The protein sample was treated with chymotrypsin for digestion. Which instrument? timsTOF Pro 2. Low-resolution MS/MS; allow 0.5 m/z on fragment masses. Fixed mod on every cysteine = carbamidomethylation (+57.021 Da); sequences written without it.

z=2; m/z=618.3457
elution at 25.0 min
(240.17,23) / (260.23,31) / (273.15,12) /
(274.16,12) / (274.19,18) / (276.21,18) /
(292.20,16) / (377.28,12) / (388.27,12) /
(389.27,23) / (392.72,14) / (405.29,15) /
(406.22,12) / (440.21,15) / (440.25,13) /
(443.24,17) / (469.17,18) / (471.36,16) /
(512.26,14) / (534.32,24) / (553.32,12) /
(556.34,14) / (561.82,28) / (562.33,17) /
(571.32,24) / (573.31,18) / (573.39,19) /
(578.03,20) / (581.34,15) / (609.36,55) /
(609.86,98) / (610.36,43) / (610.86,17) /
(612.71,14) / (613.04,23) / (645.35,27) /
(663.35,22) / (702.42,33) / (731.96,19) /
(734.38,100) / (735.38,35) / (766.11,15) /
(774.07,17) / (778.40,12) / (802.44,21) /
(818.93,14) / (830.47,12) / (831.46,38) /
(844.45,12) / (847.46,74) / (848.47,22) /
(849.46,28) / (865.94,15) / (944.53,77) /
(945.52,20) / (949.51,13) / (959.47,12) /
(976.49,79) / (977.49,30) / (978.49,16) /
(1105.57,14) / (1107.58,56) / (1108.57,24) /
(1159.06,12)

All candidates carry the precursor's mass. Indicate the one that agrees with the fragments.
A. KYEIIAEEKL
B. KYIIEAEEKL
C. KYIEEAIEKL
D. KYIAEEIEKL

KYIEEAIEKL (C).

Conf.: almost certain
Assignments:
y(2): 260.23
b(2)-H2O: 274.19
b(2): 292.20
a(3): 377.28
b(3)-NH3: 388.27
y(3): 389.27
b(3): 405.29
b(4): 534.32
y(5)-NH3: 556.34
y(5): 573.39
parent-H2O(2+): 609.36
b(5)-H2O: 645.35
b(5): 663.35
y(6): 702.42
b(6): 734.38
b(6) isotope: 735.38
b(7)-NH3: 830.47
y(7): 831.46
b(7): 847.46
b(7) isotope: 848.47
y(8): 944.53
y(8) isotope: 945.52
b(8)-NH3: 959.47
b(8): 976.49
b(8) isotope: 977.49
y(9): 1107.58
y(9) isotope: 1108.57